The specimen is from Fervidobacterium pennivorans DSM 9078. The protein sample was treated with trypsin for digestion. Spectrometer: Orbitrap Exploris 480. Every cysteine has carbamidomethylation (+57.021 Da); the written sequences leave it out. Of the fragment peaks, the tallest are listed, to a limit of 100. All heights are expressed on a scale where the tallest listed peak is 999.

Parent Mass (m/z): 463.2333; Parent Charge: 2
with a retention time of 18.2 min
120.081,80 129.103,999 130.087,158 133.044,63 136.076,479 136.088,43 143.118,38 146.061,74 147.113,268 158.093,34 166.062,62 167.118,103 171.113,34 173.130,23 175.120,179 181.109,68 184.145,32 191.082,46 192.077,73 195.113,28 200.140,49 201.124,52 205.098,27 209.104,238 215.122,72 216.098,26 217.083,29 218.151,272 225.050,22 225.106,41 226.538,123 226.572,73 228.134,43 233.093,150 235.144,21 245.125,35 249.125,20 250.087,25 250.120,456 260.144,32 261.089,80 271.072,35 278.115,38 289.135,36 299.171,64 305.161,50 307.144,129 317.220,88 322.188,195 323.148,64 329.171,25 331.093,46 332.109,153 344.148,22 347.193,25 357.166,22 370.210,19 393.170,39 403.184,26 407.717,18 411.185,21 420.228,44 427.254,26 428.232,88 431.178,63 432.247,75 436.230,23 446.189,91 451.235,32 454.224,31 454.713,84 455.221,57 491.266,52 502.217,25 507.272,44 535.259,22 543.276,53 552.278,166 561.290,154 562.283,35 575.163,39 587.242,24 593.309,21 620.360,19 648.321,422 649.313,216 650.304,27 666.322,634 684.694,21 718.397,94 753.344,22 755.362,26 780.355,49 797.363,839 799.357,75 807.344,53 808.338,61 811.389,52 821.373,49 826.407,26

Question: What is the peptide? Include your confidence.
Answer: KMNTEFR (prob. 99%)

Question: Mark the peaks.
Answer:
- Imm-F, 120.08
- y1-NH3, 158.09
- y1, 175.12
- b2, 260.14
- y2-NH3, 305.16
- y2, 322.19
- y3, 451.24
- precursor-H2O++, 454.22
- y4, 552.28
- y5, 666.32
- y6, 797.36

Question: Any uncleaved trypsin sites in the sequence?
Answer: Total missed: 1 (after K1).

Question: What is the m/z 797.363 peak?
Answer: What appears at m/z 797.363 is y6, namely the last 6 residues (MNTEFR), charge 1+.